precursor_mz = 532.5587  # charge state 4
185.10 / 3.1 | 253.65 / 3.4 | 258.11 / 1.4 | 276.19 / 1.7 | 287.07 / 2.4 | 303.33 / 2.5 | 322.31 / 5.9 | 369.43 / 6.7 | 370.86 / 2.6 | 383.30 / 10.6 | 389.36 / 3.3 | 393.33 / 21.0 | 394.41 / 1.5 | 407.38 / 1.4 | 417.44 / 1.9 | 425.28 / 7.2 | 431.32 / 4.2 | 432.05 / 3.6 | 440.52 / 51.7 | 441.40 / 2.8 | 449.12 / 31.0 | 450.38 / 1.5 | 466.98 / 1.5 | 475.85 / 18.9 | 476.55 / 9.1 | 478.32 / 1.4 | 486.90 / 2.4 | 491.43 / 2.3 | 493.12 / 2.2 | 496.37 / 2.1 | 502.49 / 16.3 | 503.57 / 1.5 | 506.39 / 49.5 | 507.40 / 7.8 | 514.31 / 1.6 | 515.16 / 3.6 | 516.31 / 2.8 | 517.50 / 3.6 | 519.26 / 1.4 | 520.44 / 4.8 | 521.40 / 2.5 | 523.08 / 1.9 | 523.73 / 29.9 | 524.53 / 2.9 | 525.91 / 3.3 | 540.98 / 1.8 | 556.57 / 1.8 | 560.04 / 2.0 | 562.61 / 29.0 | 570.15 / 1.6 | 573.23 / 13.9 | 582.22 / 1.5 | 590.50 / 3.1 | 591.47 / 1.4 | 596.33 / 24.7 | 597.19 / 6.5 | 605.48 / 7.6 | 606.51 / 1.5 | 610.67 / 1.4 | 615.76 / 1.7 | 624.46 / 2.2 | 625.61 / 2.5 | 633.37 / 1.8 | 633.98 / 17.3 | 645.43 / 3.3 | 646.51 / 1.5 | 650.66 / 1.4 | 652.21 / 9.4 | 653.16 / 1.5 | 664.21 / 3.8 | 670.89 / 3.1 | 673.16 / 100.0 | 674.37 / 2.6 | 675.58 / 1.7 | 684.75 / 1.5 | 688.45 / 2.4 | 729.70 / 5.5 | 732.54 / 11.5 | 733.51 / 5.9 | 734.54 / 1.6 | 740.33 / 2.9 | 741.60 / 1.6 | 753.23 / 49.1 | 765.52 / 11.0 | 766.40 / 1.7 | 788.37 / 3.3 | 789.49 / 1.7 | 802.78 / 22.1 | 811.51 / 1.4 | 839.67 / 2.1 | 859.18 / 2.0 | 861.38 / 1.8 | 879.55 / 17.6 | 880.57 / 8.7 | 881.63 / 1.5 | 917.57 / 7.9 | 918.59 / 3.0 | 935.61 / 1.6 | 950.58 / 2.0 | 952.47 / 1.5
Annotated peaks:
322.31	y2
393.33	y3
506.39	y4
605.48	y5
673.16	y11++
449.12	y11+++
729.70	y12++
562.61	y14+++
596.33	y15+++
425.28	b4-H2O
765.52	b7-H2O
753.23	b13-H2O++
802.78	b14-H2O++
394.41	y3 iso1
507.40	y4 iso1
606.51	y5 iso1
766.40	b7-H2O iso1
Peptide candidates:
* EVLTVKIPEKQQEVIAFR	almost certain
Mods: none
Chemical formula: C97H163N25O28
Theoretical neutral mass: 2126.2099 Da
Stretches of unproven order: E1-L3, V5-K6, P8-E13, F17-R18

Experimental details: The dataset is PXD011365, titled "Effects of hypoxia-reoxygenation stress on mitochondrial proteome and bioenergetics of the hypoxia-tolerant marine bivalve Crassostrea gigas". Sample source (organism): Magallana gigas. Conditions of this sample: material: gill mitochondria. Enzymatic digestion was performed using trypsin. Which fragmentation method? CID. The fragment scans are low resolution (about ±0.5 m/z).